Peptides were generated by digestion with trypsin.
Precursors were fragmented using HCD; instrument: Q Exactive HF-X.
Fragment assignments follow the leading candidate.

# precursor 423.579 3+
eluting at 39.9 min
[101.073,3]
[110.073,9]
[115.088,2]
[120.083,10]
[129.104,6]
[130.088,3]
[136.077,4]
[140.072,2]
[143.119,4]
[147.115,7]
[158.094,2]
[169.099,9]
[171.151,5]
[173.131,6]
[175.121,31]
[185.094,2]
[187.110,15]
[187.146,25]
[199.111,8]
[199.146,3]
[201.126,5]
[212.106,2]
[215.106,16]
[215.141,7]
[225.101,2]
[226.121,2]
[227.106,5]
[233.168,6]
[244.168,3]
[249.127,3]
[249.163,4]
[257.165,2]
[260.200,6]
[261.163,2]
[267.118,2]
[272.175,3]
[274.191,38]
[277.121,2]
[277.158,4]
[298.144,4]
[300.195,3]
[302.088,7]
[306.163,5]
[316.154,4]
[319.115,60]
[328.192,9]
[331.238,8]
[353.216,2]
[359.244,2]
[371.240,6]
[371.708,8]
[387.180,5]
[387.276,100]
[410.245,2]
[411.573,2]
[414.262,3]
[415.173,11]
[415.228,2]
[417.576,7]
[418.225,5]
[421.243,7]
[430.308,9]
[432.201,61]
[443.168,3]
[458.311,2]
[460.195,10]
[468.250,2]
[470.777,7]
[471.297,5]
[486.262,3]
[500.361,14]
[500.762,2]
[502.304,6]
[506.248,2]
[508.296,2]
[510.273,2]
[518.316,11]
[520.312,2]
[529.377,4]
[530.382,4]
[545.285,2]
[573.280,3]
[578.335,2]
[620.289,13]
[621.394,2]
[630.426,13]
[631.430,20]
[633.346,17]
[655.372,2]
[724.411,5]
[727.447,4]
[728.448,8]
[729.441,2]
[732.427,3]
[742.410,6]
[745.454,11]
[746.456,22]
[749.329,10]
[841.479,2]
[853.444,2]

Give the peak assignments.
y1 175.121
y2 272.175
y4 518.316
y5 655.372
y5++ 328.192
y6 742.410
y6++ 371.708
y7 841.479
y7++ 421.243
y8++ 470.777
y9++ 520.312
y1-NH3 158.094
b2-H2O 212.106
b4-H2O 410.245
a1 101.073
precursor-H2O+++ 417.576
imm H 110.073
imm F 120.083

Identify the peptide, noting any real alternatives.
QTVVVSHFVPR
Chance of being right: 99%

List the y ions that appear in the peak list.
y1, y2, y4, y5, y6, y7, y8 and y9.

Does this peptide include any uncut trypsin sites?
None.

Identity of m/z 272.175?
m/z 272.175, ion y2, the last 2 residues (PR), charge 1+.

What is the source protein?
Metallophosphoesterase (KII88_02155, A0AB35FXK3, Leuconostoc gelidum), residues 169 to 179; number of other genes with the same peptide: 1.